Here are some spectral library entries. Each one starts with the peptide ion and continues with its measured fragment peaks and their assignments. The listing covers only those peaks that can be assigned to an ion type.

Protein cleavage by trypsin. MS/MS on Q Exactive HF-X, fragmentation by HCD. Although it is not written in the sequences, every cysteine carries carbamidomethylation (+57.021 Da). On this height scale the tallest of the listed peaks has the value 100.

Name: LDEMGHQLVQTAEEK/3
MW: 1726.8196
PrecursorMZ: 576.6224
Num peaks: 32
101.073 25 imm(Q)
102.057 16 imm(E)
110.073 36 imm(H)
129.104 88 y1-H2O
130.088 48 y1-NH3
147.115 98 y1
195.088 18 int. GH
201.126 99 a2
229.122 100 b2
230.119 23 int. QT
245.081 21 int. DE
258.148 39 y2-H2O
276.160 51 y2
358.166 22 b3
387.194 19 y3-H2O
405.203 17 y3
476.241 36 y4
591.818 24 y10^2
620.328 25 y11^2
685.850 30 y12^2
687.338 19 y6-H2O
688.325 35 y6-NH3
705.352 55 y6
741.368 40 y13-H2O^2
750.372 34 y13^2
799.377 19 y14-NH3^2
804.425 37 y7
807.888 93 y14^2
811.358 47 b7
917.500 37 y8
924.442 25 b8
1045.567 28 y9
How sure: 99%

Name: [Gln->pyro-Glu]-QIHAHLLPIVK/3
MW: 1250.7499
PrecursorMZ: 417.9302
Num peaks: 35
110.073 24 imm(H)
129.104 66 y1-H2O
130.088 42 y1-NH3
147.115 61 y1
183.152 46 int. LP-CO
185.168 14 int. IV-CO
197.131 25 a2
209.106 10 int. HA
211.147 48 int. LP
213.163 5 int. IV
225.127 5 b2
228.175 8 y2-H2O
228.666 30 y4^2
246.185 58 y2
285.647 25 b5^2
310.217 22 int. PIV
322.191 5 int. IHA
334.192 5 a3
342.189 38 b6^2
359.270 11 y3
362.188 14 b3
398.733 31 b7^2
433.224 22 b4
445.800 8 y8^2
447.259 12 b8^2
456.324 98 y4
459.253 8 int. IHAH
542.291 24 a5
569.415 13 y5
570.287 100 b5
655.374 10 a6
682.491 8 y6
683.373 71 b6
796.459 56 b7
1006.596 8 b9
How sure: 99%